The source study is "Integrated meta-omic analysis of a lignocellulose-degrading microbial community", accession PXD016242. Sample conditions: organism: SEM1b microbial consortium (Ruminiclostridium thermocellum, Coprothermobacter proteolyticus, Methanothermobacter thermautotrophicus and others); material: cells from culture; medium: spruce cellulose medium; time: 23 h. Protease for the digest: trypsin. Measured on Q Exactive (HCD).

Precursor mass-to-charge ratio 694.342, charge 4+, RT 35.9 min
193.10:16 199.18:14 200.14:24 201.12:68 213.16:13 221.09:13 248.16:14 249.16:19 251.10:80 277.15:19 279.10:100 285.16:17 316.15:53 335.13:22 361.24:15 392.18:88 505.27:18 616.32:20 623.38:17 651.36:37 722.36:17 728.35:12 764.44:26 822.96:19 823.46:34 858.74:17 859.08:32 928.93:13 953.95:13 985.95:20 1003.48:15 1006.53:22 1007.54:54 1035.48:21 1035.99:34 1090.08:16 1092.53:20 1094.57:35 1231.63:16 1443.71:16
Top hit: SIDYLIVNHM(+15.99)EPDHSGWISNFRK, 99%
Mods: oxidation on M10
Elemental formula: C124H184N34O37S
Calculated mass: 2773.3282 Da
Intensity explained: 56%
Cleavages seen: 12 of 22
Protein: Anaerobic nitric oxide reductase flavorubredoxin NorV (norV, L7VTC7)
Peak identities:
m/z 651.36: y5
m/z 764.44: y6
m/z 1007.54: y8
m/z 1094.57: y9
m/z 1231.63: y10
m/z 616.32: y10++
m/z 1443.71: y12
m/z 722.36: y12++
m/z 928.93: y15++
m/z 985.95: y16++
m/z 1035.48: y17++
m/z 728.35: y18+++
m/z 858.74: y21+++
m/z 201.12: b2
m/z 316.15: b3
m/z 953.95: y16-CH4SO++
m/z 1003.48: y17-CH4SO++
m/z 392.18: internal-IDY
m/z 505.27: internal-IDYL
m/z 859.08: y21+++ M+1
m/z 1035.99: y17++ M+1